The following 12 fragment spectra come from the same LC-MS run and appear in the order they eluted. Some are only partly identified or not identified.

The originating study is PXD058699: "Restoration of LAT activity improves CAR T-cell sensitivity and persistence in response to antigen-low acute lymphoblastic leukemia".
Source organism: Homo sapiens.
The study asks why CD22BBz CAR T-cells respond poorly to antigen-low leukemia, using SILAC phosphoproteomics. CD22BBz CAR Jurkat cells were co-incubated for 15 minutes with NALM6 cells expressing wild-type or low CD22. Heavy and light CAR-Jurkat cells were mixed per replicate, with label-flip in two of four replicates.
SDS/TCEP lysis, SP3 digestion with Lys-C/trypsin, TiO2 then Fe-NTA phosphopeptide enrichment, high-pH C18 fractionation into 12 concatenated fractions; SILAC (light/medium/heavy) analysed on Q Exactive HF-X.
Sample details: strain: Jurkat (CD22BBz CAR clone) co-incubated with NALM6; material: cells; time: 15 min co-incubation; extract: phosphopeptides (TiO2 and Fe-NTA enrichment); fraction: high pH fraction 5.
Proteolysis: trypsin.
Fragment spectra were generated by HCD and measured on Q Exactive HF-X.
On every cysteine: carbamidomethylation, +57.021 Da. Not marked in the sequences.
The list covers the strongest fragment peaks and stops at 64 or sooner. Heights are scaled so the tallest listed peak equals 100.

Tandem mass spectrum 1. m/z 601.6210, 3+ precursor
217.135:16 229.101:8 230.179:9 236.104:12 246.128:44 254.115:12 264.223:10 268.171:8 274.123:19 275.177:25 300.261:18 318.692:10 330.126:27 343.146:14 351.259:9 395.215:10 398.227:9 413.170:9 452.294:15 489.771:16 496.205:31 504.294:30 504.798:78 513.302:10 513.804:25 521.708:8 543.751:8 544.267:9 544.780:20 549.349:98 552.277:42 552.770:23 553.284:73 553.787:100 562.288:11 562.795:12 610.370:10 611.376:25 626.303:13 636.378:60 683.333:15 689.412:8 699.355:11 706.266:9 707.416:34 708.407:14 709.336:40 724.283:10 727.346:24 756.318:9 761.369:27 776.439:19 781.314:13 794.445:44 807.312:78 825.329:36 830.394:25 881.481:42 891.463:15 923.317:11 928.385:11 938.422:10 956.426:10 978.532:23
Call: R(+6.02)YS(+79.97)SSGTPSSASPALSR(+6.02) (prob. 50%); R(+6.02)YSS(+79.97)SGTPSSASPALSR(+6.02) (prob. 35%); R(+6.02)YSSS(+79.97)GTPSSASPALSR(+6.02) (prob. 10%)
Peaks accounted for, assuming the first:
549.349 y(5)
807.312 b(7)-18
636.378 y(6)
794.445 y(8)
881.481 y(9)
825.329 b(7)
707.416 y(7)
496.205 b(9)-18^2+
275.177 y(5)^2+
727.346 b(7)-98
978.532 y(10)
776.439 y(8)-18
489.771 y(10)^2+
452.294 y(4)
626.303 b(6)-98
724.283 b(6)
395.215 b(3)-98
318.692 y(6)^2+
413.170 b(7)^2+
706.266 b(6)-18
268.171 y(2)
689.412 y(7)-18

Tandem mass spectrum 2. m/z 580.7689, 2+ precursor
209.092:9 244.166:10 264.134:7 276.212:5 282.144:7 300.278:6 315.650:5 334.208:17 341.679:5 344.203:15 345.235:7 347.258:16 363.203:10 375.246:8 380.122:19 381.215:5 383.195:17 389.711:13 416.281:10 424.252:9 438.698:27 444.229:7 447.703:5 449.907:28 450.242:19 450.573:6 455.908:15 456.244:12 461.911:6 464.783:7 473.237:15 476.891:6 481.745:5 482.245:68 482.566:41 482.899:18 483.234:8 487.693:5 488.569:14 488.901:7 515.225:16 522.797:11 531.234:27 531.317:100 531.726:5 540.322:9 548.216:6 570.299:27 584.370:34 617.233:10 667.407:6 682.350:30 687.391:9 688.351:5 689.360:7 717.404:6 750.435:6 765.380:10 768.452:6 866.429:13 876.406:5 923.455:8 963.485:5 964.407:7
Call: VPTT(+79.97)PAS(+79.97)PVK(+4.03) (prob. 95%)
Peaks accounted for:
482.245 y(9)-98^2+
584.370 y(6)-98
682.350 y(6)
531.234 y(9)^2+
380.122 internal-PTT(+79.97)
383.195 y(7)-98^2+
347.258 y(3)
866.429 y(8)-98
765.380 y(7)-98
416.281 y(4)-98
244.166 y(5)-98^2+
964.407 y(8)
381.215 b(4)-98
963.485 y(9)-98
341.679 y(6)^2+

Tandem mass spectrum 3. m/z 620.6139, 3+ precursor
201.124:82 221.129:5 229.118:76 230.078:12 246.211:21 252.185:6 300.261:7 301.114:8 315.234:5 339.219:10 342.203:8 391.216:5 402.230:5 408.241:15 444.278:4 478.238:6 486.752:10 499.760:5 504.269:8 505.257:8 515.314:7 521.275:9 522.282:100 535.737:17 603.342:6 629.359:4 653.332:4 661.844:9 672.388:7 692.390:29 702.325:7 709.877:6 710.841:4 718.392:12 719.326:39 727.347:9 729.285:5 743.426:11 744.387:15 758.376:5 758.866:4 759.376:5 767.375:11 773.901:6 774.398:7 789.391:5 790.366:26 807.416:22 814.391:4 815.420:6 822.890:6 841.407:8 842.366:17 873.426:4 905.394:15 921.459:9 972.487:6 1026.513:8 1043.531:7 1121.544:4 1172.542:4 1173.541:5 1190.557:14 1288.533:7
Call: VELK(+4.03)S(+79.97)EANDAVNS(+79.97)STK(+4.03) (prob. 90%); VELK(+4.03)S(+79.97)EANDAVNSS(+79.97)TK(+4.03) (prob. 10%)
Peaks accounted for, assuming the first:
522.282 y(5)-98
201.124 a(2)
229.118 b(2)
719.326 y(6)
692.390 y(7)-98
790.366 y(7)
807.416 y(8)-98
246.211 internal-LK(+4.03)
535.737 b(9)^2+
408.241 y(4)-98
905.394 y(8)
230.078 internal-ND
767.375 y(14)-98^2+
743.426 b(7)-98
339.219 y(3)
486.752 b(9)-98^2+
921.459 y(9)-98
342.203 b(3)
301.114 internal-AND
841.407 b(7)
672.388 b(6)-98
1043.531 b(10)-98
1288.533 y(12)-98
972.487 b(9)-98
252.185 y(2)
1121.544 y(11)-98

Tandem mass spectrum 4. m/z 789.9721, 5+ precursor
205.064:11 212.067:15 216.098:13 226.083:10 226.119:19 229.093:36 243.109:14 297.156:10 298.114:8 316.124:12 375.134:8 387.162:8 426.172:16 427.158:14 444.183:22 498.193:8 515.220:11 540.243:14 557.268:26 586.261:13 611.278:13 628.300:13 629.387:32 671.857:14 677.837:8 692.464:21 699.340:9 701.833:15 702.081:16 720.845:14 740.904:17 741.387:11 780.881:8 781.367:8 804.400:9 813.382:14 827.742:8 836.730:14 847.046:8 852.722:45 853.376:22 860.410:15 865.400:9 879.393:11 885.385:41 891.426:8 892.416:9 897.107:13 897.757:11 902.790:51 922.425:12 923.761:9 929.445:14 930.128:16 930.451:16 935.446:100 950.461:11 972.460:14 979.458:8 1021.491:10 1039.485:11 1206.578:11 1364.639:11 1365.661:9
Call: NNSQIASGQNQPQAAAGSHQLSMGQPHNAAGPS(+79.97)PHTLR(+6.02) (prob. 90%)
Peaks accounted for:
935.446 y(27)^3+
229.093 b(2)
629.387 y(5)
557.268 b(5)
444.183 b(4)
226.119 internal-QP
426.172 b(4)-18
212.067 b(2)-17
860.410 y(25)^3+
540.243 b(5)-17
836.730 y(24)^3+
243.109 internal-QN
720.845 y(13)^2+
813.382 y(15)^2+
671.857 y(13)-98^2+
427.158 b(4)-17
611.278 b(6)-17
586.261 y(16)^3+
628.300 b(6)
216.098 internal-SQ
922.425 y(17)^2+
316.124 b(3)
1206.578 y(11)
950.461 y(8)
1021.491 y(9)
297.156 internal-PQA
298.114 b(3)-18
387.162 internal-SGQN

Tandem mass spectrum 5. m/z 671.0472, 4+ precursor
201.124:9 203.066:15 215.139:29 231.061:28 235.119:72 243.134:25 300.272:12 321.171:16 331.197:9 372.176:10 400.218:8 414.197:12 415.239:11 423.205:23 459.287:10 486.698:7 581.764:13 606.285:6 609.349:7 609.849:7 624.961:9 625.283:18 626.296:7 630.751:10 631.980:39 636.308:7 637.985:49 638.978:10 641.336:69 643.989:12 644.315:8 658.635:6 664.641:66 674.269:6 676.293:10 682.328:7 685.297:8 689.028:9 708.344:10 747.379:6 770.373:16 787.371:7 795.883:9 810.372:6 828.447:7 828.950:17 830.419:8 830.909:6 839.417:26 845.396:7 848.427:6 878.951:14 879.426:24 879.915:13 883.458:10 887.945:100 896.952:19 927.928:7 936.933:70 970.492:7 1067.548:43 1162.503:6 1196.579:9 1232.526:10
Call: unknown

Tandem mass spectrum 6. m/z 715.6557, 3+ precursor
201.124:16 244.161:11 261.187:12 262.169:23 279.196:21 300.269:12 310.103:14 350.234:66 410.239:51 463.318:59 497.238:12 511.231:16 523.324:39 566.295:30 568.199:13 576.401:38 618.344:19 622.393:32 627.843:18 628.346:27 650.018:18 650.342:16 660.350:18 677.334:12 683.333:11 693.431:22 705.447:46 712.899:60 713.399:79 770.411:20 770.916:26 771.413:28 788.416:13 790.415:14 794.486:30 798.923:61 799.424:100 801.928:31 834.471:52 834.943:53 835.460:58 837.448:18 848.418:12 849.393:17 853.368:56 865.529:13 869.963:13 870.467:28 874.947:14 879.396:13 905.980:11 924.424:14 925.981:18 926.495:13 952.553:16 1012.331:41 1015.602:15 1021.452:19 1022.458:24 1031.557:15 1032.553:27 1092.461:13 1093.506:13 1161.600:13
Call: SLK(+4.03)ES(+79.97)EQES(+79.97)EEEILAQK(+4.03) (prob. 85%); S(+79.97)LK(+4.03)ESEQES(+79.97)EEEILAQK(+4.03) (prob. 15%)
Peaks accounted for, assuming the first:
350.234 y(3)
463.318 y(4)
705.447 y(6)
576.401 y(5)
1032.553 y(9)-98
262.169 y(2)-17
279.196 y(2)
660.350 b(6)-98
201.124 b(2)
1161.600 y(10)-98
788.416 b(7)-98
261.187 y(2)-18

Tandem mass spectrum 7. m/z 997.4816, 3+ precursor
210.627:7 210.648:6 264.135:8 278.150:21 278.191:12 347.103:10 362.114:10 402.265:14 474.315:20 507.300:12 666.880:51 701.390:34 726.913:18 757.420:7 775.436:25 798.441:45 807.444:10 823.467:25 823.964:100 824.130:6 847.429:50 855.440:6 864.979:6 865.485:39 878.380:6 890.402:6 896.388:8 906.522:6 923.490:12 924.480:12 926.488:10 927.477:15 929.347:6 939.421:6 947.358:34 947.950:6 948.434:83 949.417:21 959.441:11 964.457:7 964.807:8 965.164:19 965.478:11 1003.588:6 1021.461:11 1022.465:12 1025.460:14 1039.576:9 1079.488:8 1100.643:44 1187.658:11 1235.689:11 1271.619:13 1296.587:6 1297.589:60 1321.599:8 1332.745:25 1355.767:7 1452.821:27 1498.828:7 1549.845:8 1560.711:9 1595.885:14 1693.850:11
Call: AFK(+4.03)PEETSSNSDPPS(+79.97)PPVLNNSHPVPR(+6.02) (prob. 90%)
Peaks accounted for:
1297.589 b(12)
666.880 y(12)^2+
847.429 y(15)^2+
798.441 y(15)-98^2+
701.390 y(13)-98^2+
1332.745 y(12)
474.315 y(4)
1595.885 y(15)-98
1271.619 y(24)-98^2+
278.191 y(2)
1235.689 y(11)
1693.850 y(15)
926.488 y(8)
1560.711 b(15)-98
1039.576 y(9)
964.807 prec-98^3+
964.457 b(9)-17
1498.828 y(14)-98
878.380 b(16)^2+

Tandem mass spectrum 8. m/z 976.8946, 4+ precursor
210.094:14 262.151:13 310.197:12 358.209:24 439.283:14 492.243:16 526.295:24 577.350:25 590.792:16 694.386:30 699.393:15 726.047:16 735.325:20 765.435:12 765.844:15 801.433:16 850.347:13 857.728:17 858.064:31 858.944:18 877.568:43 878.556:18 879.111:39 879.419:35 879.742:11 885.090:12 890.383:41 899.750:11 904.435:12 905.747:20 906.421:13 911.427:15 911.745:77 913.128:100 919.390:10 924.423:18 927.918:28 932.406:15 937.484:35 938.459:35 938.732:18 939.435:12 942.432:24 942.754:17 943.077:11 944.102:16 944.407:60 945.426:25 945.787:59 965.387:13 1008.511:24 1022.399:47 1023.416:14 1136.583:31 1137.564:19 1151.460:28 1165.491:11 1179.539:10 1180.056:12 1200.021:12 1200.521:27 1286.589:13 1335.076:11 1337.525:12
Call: RLSESS(+79.97)ALKQPAT(+79.97)PTAAES(+79.97)SEGEGEEGDDGGETESR (prob. 10%); RLSES(+79.97)SALKQPAT(+79.97)PTAAES(+79.97)SEGEGEEGDDGGETESR (prob. 10%); RLSESS(+79.97)ALKQPAT(+79.97)PTAAESS(+79.97)EGEGEEGDDGGETESR (prob. 10%); RLSES(+79.97)SALKQPAT(+79.97)PTAAESS(+79.97)EGEGEEGDDGGETESR (prob. 10%)
Peaks accounted for, assuming the first:
1022.399 y(10)
1151.460 y(11)
735.325 y(7)
924.423 b(8)
492.243 y(4)
590.792 b(10)^2+
965.387 y(9)
850.347 y(8)
906.421 b(8)-18
262.151 y(2)
1337.525 y(13)

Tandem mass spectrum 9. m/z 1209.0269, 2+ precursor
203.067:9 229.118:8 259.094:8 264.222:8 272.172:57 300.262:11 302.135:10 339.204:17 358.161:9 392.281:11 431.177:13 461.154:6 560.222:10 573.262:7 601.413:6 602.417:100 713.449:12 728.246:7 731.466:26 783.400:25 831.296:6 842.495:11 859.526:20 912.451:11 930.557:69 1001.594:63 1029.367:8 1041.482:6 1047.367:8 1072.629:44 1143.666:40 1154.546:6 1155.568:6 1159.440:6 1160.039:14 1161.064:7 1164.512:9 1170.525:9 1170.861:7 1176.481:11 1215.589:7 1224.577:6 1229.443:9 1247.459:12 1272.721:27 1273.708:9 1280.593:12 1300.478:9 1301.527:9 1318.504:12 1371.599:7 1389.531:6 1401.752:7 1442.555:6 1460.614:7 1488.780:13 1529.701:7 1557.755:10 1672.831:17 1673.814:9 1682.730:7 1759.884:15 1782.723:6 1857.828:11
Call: SDVEESDS(+79.97)SEEAAAAQEPLQLK(+4.03) (prob. 70%); SDVEES(+79.97)DSSEEAAAAQEPLQLK(+4.03) (prob. 30%)
Peaks accounted for, assuming the first:
602.417 y(5)
930.557 y(8)
1001.594 y(9)
1072.629 y(10)
1143.666 y(11)
1272.721 y(12)
731.466 y(6)
859.526 y(7)
1672.831 y(16)-98
339.204 internal-PLQ
1759.884 y(17)-98
1160.039 prec-98^2+
1488.780 y(14)
431.177 b(4)
713.449 y(6)-18
1247.459 b(12)-98
1318.504 b(13)-98
392.281 y(3)
1857.828 y(17)
842.495 y(7)-17
560.222 b(5)
302.135 b(3)
358.161 internal-VEE
203.067 b(2)
259.094 internal-EE
264.222 y(2)
229.118 internal-VE
1047.367 b(10)-98
1401.752 y(13)
1389.531 b(14)-98
461.154 internal-EESD
831.296 b(8)-98

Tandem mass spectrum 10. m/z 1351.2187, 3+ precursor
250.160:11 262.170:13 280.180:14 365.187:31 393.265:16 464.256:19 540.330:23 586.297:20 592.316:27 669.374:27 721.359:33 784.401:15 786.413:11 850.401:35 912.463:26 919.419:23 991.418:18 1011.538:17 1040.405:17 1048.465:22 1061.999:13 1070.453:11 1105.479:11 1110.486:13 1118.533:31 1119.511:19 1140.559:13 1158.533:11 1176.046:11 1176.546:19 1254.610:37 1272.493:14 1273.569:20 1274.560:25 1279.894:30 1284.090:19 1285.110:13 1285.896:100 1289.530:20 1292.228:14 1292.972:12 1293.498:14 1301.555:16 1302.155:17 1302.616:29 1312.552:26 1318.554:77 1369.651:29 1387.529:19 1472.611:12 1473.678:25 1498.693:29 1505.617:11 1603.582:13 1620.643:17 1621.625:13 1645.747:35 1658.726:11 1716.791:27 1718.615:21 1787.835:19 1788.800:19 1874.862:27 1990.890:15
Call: R(+6.02)SDVQEES(+79.97)EGS(+79.97)DTDDNK(+4.03)DSAAFEDNEVQDEFLEK(+4.03) (prob. 95%)
Peaks accounted for:
1318.554 prec-98^3+
1254.610 y(10)
1645.747 y(13)
850.401 b(7)
721.359 b(6)
365.187 b(3)
1118.533 y(19)^2+
1369.651 y(11)
1498.693 y(12)
592.316 b(5)
1874.862 y(16)
669.374 y(5)
1716.791 y(14)
912.463 y(7)
919.419 b(8)-98
540.330 y(4)
1048.465 b(9)-98
1718.615 b(15)-98
1284.090 y(22)^2+
464.256 b(4)
1176.546 y(20)^2+ M+1
1787.835 y(15)
1387.529 b(12)-98
1040.405 b(18)-98^2+
1011.538 y(8)
393.265 y(3)
784.401 y(6)
1272.493 b(11)-98
280.180 y(2)
262.170 y(2)-18
1603.582 b(14)-98
1140.559 y(9)
250.160 b(2)
1176.046 y(20)^2+
1105.479 b(10)-98

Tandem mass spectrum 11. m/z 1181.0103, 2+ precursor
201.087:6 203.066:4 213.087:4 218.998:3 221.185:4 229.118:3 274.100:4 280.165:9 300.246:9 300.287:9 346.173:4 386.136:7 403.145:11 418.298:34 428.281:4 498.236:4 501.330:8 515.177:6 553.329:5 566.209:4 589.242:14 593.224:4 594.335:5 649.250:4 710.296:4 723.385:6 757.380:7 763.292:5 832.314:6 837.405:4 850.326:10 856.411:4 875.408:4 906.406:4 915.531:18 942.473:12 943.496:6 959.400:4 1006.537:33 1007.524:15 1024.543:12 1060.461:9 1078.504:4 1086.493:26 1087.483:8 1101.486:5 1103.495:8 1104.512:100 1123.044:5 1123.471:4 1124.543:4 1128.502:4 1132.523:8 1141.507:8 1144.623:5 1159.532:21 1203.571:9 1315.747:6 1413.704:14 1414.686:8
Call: SDAEYTNS(+79.97)PLVPTFCT(+79.97)PGLK(+4.03) (prob. 70%); SDAEYT(+79.97)NSPLVPTFCT(+79.97)PGLK(+4.03) (prob. 30%)
Peaks accounted for, assuming the first:
1104.512 y(9)
418.298 y(4)
1006.537 y(9)-98
1086.493 y(9)-18
1159.532 b(11)-98
1413.704 y(12)
403.145 b(4)
850.326 b(8)-98
1060.461 b(10)-98
1203.571 y(10)
1087.483 y(9)-17
501.330 y(5)-98
1315.747 y(12)-98
201.087 internal-AE
763.292 b(7)-18
1128.502 y(19)-18^2+
203.066 b(2)
566.209 b(5)
346.173 internal-PTF
274.100 b(3)
649.250 b(6)-18
906.406 y(7)

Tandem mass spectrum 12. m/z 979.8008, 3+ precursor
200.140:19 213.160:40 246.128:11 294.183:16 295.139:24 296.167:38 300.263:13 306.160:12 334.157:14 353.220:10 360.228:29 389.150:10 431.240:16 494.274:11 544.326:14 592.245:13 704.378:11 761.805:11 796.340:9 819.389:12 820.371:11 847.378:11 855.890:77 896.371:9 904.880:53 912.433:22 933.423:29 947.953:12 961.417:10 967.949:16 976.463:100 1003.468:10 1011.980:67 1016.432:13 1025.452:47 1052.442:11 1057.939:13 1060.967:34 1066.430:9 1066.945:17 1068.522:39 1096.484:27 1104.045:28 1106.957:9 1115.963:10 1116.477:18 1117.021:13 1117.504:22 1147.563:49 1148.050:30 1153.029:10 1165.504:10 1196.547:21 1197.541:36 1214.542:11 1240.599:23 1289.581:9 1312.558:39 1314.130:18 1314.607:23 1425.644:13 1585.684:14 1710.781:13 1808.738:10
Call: VIFWSALAGAIPLNGDS(+79.97)EEEANR(+6.02)DDR(+6.02) (prob. 90%)
Peaks accounted for:
976.463 y(18)-98^2+
855.890 y(15)-98^2+
1011.980 y(19)-98^2+
904.880 y(15)^2+
1147.563 y(22)-98^2+
1025.452 y(18)^2+
213.160 b(2)
1068.522 y(20)-98^2+
296.167 y(2)
1060.967 y(19)^2+
360.228 b(3)
1104.045 y(21)-98^2+
1240.599 y(23)-98^2+
1117.504 y(20)^2+
912.433 y(16)-98^2+
1196.547 y(22)^2+
1314.130 y(24)-98^2+
334.157 internal-FW
1710.781 y(15)-98
1016.432 y(18)-18^2+
306.160 internal-FW-28
947.953 y(17)-98^2+
1214.542 y(10)-98
704.378 b(6)
1052.442 y(19)-17^2+
1808.738 y(15)
1153.029 y(21)^2+
961.417 y(16)^2+
896.371 y(15)-17^2+
1289.581 y(23)^2+